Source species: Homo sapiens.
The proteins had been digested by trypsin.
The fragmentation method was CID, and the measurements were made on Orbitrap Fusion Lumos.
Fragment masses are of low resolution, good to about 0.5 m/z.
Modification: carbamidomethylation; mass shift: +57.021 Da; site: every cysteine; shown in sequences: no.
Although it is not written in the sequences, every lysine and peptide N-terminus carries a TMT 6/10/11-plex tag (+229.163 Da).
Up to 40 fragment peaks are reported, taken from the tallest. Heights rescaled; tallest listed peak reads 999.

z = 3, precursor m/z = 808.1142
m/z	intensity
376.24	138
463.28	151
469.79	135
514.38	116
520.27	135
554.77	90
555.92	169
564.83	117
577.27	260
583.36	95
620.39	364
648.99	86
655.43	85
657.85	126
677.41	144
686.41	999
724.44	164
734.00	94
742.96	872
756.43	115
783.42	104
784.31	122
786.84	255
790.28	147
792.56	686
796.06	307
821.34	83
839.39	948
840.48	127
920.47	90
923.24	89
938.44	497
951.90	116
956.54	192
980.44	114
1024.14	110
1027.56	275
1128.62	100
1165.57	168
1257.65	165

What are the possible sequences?
IVNVTSLATEGGLVDM[Oxidation]GGSK - 99%

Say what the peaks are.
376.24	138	y1
463.28	151	y2
469.79	135	?
514.38	116	?
520.27	135	y3
554.77	90	y9++
555.92	169	?
564.83	117	b9++
577.27	260	y4
583.36	95	y10++
620.39	364	b10-H2O++
648.99	86	b11-H2O++
655.43	85	b4
657.85	126	b11++
677.41	144	b12-H2O++
686.41	999	b12++
724.44	164	y5
734.00	94	y13++ or b13-H2O++
742.96	872	b13++
756.43	115	b5
783.42	104	b14-H2O++
784.31	122	?
786.84	255	?
790.28	147	y14++
792.56	686	b14++
796.06	307	?
821.34	83	y6-H2O
839.39	948	y6
840.48	127	y6 M+1
920.47	90	y7-H2O
923.24	89	?
938.44	497	y7
951.90	116	b17++
956.54	192	b7
980.44	114	b18++
1024.14	110	b19++
1027.56	275	b8
1128.62	100	b9
1165.57	168	y10
1257.65	165	b10

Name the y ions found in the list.
y1, y2, y3, y4, y5, y6, y7, y9, y10 and y14.

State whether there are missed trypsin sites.
No site was missed.